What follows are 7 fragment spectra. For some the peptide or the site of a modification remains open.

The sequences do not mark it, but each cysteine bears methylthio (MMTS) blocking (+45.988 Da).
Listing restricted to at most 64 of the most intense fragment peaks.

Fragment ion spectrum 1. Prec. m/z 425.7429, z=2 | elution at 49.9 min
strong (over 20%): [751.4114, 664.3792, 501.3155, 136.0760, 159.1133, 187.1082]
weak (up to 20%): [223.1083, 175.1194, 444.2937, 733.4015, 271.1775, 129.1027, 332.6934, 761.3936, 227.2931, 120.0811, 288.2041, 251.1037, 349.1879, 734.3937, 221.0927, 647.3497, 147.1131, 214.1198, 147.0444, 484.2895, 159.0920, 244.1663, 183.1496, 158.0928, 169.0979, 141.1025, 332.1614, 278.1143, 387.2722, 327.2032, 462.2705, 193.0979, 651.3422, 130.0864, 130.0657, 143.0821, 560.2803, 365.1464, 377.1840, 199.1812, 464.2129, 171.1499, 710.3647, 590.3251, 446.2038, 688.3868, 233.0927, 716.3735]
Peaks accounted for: {"751.4114": "y7", "664.3792": "y6", "501.3155": "y5", "136.0760": "immonium Y", "159.1133": "a2", "187.1082": "b2", "223.1083": "int. SY-28", "175.1194": "y1", "444.2937": "y4", "733.4015": "y7-18", "271.1775": "y2-17", "332.6934": "y6^2", "288.2041": "y2", "251.1037": "int. SY", "221.0927": "int. YG", "647.3497": "y6-17", "214.1198": "int. GGV", "484.2895": "y5-17", "158.0928": "y1-17", "169.0979": "b2-18", "332.1614": "b3-18", "278.1143": "int. YGG", "387.2722": "y3", "327.2032": "int. GGVL", "193.0979": "int. YG-28", "365.1464": "int. SYGG", "377.1840": "int. YGGV", "464.2129": "b5", "446.2038": "b5-18", "233.0927": "int. SY-18"}
Suggested sequence: VSYGGVLR - 99%
Elemental formula: C38H63N11O11 | Calculated mass: 849.4709 Da | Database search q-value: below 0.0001 | Order not shown by the fragments: none

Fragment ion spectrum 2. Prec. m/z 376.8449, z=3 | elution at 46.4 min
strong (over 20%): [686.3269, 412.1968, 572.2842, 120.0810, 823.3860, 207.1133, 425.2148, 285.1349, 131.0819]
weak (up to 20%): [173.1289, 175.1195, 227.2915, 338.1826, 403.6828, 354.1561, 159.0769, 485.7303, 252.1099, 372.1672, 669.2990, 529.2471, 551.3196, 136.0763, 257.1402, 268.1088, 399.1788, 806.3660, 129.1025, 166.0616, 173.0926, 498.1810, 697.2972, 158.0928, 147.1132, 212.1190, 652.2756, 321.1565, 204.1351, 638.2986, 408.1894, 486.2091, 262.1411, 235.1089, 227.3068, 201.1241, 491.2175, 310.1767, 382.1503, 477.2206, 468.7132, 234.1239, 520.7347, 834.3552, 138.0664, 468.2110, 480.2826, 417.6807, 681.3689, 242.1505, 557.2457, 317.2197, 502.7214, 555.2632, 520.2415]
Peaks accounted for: {"686.3269": "y5", "412.1968": "y6^2", "572.2842": "y4", "120.0810": "immonium F", "823.3860": "y6", "207.1133": "int. SF-28", "425.2148": "y3", "285.1349": "int. FH", "131.0819": "a2", "175.1195": "y1", "338.1826": "y2", "403.6828": "y6-17^2", "354.1561": "int. SFH-18", "159.0769": "b2", "485.7303": "y7^2", "252.1099": "int. HN", "372.1672": "int. SFH", "669.2990": "y5-17", "529.2471": "y8^2", "136.0763": "immonium Y", "257.1402": "int. FH-28", "399.1788": "int. FHN", "806.3660": "y6-17", "158.0928": "y1-17", "321.1565": "y2-17", "408.1894": "y3-17", "486.2091": "int. SFHN", "235.1089": "int. SF", "477.2206": "y7-17^2", "520.7347": "y8-17^2", "557.2457": "b5", "520.2415": "y8-18^2"}
Suggested sequence: ASFHNFSYR - 99%
Elemental formula: C52H69N15O14 | Calculated mass: 1127.5148 Da | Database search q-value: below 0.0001 | Order not shown by the fragments: none

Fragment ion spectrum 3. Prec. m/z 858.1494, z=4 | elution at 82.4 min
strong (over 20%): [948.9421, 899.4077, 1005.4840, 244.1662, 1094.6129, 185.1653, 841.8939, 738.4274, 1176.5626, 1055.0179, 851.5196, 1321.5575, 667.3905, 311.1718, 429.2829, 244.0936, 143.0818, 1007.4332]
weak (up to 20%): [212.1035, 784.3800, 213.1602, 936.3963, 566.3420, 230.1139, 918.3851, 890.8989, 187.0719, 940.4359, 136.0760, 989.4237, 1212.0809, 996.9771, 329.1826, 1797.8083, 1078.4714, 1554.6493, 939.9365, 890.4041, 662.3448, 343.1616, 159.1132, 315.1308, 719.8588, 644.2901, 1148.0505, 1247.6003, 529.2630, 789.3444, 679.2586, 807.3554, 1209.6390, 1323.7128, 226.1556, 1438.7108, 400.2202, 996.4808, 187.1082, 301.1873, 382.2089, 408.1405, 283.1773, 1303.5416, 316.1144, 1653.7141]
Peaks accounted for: {"948.9421": "y17^2", "899.4077": "y16^2", "1005.4840": "y18^2", "244.1662": "y2", "1094.6129": "y10", "185.1653": "int. VL-28", "841.8939": "y15^2", "738.4274": "y7", "1176.5626": "y22^2", "1055.0179": "y19^2", "851.5196": "y8", "1321.5575": "b14", "667.3905": "y6", "311.1718": "b4-18", "429.2829": "y4", "244.0936": "int. GGE", "143.0818": "b2", "1007.4332": "b10", "212.1035": "b3-18", "784.3800": "y14^2", "213.1602": "int. VL", "936.3963": "b9", "566.3420": "y5", "230.1139": "b3", "918.3851": "b9-18", "890.8989": "y16-17^2", "187.0719": "int. GE", "940.4359": "y17-17^2", "136.0760": "immonium Y", "989.4237": "b10-18", "1212.0809": "y23^2", "996.9771": "y18-17^2", "329.1826": "b4", "1797.8083": "y16", "1078.4714": "b11", "939.9365": "y17-18^2", "890.4041": "y16-18^2", "662.3448": "y12^2", "343.1616": "int. GGEV", "159.1132": "int. SV-28", "315.1308": "int. AGGE", "719.8588": "y13^2", "644.2901": "b7", "1148.0505": "y21^2", "1247.6003": "y24^2", "529.2630": "b6", "789.3444": "b8-18", "807.3554": "b8", "1209.6390": "y11", "226.1556": "y2-18", "1438.7108": "y13", "400.2202": "b5", "996.4808": "y18-18^2", "187.1082": "int. SV", "301.1873": "a4", "382.2089": "b5-18", "408.1405": "int. EDY", "283.1773": "int. GKP", "1303.5416": "b14-18", "316.1144": "int. AED"}
Suggested sequence: AASVAEDYEAAGGEVLVDDEDNDGWLATHGKPK - 99%
Elemental formula: C147H221N39O56 | Calculated mass: 3428.5644 Da | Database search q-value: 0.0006 | Order not shown by the fragments: G13-E14, G24-W25, G30-K31, P32-K33

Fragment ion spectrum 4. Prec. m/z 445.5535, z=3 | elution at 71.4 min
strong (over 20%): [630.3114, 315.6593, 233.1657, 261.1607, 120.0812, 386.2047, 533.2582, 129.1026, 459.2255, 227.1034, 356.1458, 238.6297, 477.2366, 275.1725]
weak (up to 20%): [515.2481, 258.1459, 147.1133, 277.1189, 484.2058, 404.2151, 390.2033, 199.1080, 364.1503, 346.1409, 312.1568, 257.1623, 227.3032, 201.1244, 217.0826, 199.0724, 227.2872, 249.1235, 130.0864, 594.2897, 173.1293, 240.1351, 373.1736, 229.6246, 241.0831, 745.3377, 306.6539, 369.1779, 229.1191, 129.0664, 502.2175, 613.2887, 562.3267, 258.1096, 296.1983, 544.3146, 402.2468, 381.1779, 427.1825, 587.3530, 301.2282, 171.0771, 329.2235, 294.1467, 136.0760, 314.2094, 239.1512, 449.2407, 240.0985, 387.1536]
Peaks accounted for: {"630.3114": "y5", "315.6593": "y5^2", "233.1657": "a2", "261.1607": "b2", "120.0812": "immonium F", "386.2047": "y3-18", "533.2582": "y4", "129.1026": "y1-18", "459.2255": "b4-18", "227.1034": "int. PE", "356.1458": "int. PEE", "477.2366": "b4", "275.1725": "y2", "515.2481": "y4-18", "258.1459": "y2-17", "147.1133": "y1", "277.1189": "int. FE", "484.2058": "int. PEEQ", "404.2151": "y3", "390.2033": "b3", "199.1080": "int. PE-28", "364.1503": "int. FES", "346.1409": "int. FES-18", "257.1623": "y2-18", "201.1244": "int. SL", "217.0826": "int. ES", "199.0724": "int. ES-18", "249.1235": "int. FE-28", "130.0864": "y1-17", "173.1293": "int. SL-28", "373.1736": "y6^2", "745.3377": "y6", "306.6539": "y5-18^2", "229.1191": "int. LD", "613.2887": "y5-17", "258.1096": "int. EQ", "449.2407": "a4", "240.0985": "int. EQ-18", "387.1536": "int. EEQ"}
Suggested sequence: LFESLDPEEQK - 99%
Elemental formula: C59H91N13O22 | Calculated mass: 1333.6402 Da | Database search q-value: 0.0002 | Order not shown by the fragments: L1-F2

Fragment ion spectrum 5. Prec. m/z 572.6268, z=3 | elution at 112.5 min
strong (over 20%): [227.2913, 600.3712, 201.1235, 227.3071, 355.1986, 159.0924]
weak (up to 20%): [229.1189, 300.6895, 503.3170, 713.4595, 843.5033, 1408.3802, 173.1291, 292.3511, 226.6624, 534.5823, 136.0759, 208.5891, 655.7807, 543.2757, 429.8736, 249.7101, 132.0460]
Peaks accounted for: {"600.3712": "y6", "201.1235": "a2", "355.1986": "int. PSAV", "159.0924": "immonium W", "229.1189": "b2", "300.6895": "y6^2", "503.3170": "y5", "713.4595": "y7", "173.1291": "y3^2"}
Suggested sequence: DLMAADWAELPSAVVK - 90%
Elemental formula: C77H122N18O24S | Calculated mass: 1714.8600 Da | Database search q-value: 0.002 | Order not shown by the fragments: D1-L2, M3-E9, S12-A13, V14-K16

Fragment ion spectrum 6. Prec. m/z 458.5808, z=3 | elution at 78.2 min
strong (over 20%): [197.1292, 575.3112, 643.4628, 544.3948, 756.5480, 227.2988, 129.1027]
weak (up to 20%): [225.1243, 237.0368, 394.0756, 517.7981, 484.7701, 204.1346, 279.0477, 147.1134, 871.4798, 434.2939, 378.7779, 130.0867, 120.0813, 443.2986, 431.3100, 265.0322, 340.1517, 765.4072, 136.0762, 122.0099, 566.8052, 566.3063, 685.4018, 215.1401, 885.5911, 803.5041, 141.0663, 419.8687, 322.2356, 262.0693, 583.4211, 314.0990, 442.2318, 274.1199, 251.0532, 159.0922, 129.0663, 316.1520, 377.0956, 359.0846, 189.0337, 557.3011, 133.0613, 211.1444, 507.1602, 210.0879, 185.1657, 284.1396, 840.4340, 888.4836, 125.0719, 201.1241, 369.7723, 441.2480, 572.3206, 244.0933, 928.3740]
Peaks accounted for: {"197.1292": "a2", "575.3112": "y9^2", "643.4628": "y5", "544.3948": "y4", "756.5480": "y6", "129.1027": "y1-18", "225.1243": "b2", "237.0368": "int. DC-28", "394.0756": "int. DCE", "517.7981": "y8^2", "279.0477": "int. CE", "147.1134": "y1", "434.2939": "y7-18^2", "378.7779": "y6^2", "130.0867": "y1-17", "443.2986": "y7^2", "431.3100": "y3", "265.0322": "int. DC", "340.1517": "b3", "566.8052": "y9-18^2 iso1", "566.3063": "y9-18^2", "885.5911": "y7", "322.2356": "y5^2", "251.0532": "int. CE-28", "507.1602": "int. LDCE"}
Suggested sequence: (pyro)-QLDCELVIRKK - 50%; (pyro)-QLDCEIVIRKK - 50%

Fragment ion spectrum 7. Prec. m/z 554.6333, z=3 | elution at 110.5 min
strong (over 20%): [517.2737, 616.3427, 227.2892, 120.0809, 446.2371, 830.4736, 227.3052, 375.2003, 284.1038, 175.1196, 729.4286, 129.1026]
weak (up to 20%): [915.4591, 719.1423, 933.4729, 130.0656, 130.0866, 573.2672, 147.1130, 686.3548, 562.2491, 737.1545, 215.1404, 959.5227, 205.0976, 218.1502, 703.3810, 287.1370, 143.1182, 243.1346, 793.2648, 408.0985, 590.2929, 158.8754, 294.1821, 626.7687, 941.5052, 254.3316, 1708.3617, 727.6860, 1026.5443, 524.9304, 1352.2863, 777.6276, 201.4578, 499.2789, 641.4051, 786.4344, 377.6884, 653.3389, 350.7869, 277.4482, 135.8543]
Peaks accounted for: {"517.2737": "y5", "616.3427": "y6", "120.0809": "immonium F", "446.2371": "y4", "830.4736": "y8", "375.2003": "y3", "175.1196": "y1", "729.4286": "y7", "915.4591": "b9-18", "933.4729": "b9", "573.2672": "b6-17", "686.3548": "b7-17", "215.1404": "int. TL", "959.5227": "y9", "205.0976": "b2", "703.3810": "b7", "287.1370": "y2-17", "243.1346": "int. IE", "590.2929": "b6", "941.5052": "y9-18"}
Suggested sequence: FGSALNIETLVAAAER - 99%
Elemental formula: C73H120N20O24 | Calculated mass: 1660.8784 Da | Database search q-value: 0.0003 | Order not shown by the fragments: F1-G2, S3-N6, A14-E15

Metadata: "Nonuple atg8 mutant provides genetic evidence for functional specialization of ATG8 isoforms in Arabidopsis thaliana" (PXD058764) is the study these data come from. The analysed material came from Arabidopsis thaliana. Conditions of this sample: strain: Col-0; material: seedlings, 7-day-old; extract: streptavidin pull-down of biotinylated proteins, on-bead trypsin digest. The peptides result from digestion with trypsin. Fragmentation was carried out by HCD, with Orbitrap Exploris 480 as the instrument.